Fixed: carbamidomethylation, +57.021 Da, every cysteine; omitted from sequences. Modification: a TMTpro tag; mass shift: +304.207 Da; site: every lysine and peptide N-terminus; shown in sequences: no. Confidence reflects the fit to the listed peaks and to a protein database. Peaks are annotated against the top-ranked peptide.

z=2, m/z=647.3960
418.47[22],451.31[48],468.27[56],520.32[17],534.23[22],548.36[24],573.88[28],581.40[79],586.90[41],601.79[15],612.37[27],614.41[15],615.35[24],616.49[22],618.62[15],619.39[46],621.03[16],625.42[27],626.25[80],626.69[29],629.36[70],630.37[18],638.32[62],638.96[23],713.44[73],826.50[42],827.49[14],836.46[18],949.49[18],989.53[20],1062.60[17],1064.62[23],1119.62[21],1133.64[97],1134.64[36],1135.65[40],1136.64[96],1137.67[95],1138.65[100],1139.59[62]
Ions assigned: 468.27 b(1) | 581.40 b(2) | 638.32 precursor-H2O^2 | 713.44 y(7) | 826.50 y(8) | 827.49 y(8) isotope | 836.46 b(5) | 949.49 b(6) | 1062.60 b(7) | 1119.62 b(8)
Best hit: YLPGTLLGR
Confidence in the match: secure, 99%
PTMs: only the fixed ones
Elemental formula: C54[13C]7H101N13[15N]2O15
Precursor error: -0.2 ppm
Explained intensity: 25%
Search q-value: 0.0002
From protein: PAS domain-containing protein (KY5_6797, A0A291QK52)
Protein positions: 492-500
Species: Streptomyces formicae
Neutral mass: 1292.777 Da

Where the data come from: Source species: Streptomyces formicae. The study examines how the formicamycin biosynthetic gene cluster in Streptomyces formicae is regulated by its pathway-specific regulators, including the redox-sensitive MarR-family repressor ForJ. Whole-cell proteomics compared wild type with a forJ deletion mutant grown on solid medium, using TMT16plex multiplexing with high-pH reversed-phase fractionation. Experimental condition: material: whole-cell biomass; medium: SFM agar; time: 5 days growth. Protease for the digest: trypsin. Data were collected with CID fragmentation on Orbitrap Eclipse. MS2 resolution: low (0.5 m/z tolerance).